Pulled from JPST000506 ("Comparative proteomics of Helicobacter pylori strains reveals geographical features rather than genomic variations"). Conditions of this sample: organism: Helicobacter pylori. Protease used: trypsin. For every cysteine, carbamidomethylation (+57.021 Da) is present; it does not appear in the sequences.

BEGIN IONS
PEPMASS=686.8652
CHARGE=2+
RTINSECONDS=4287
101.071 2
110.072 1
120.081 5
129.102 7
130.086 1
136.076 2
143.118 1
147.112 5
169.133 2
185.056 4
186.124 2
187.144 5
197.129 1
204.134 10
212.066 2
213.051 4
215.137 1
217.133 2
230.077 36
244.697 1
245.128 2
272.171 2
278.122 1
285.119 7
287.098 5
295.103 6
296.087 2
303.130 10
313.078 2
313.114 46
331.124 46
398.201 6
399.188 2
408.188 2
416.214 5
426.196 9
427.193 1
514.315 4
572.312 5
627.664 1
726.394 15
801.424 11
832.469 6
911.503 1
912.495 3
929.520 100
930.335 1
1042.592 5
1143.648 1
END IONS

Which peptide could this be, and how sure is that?
1. DNTLPFLRPDGK, probability 99%

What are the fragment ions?
147.112 = y1, 204.134 = y2, 416.214 = y4, 572.312 = y5, 832.469 = y7, 929.520 = y8, 1042.592 = y9, 1143.648 = y10, 230.077 = b2, 331.124 = b3, 801.424 = b7, 129.102 = y1-H2O, 130.086 = y1-NH3, 186.124 = y2-H2O, 398.201 = y4-H2O, 399.188 = y4-NH3, 911.503 = y8-H2O, 912.495 = y8-NH3, 212.066 = b2-H2O, 213.051 = b2-NH3, 313.114 = b3-H2O, 426.196 = b4-H2O, 303.130 = a3, 187.144 = int TL-CO, 197.129 = int TL-H2O, 215.137 = int TL, 217.133 = int PF-CO, 245.128 = int PF, 514.315 = int PFLR, 726.394 = int PFLRPD, 120.081 = imm F

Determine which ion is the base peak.
The ion at m/z 929.520 is y8, corresponding to the last 8 residues (PFLRPDGK), charge 1+.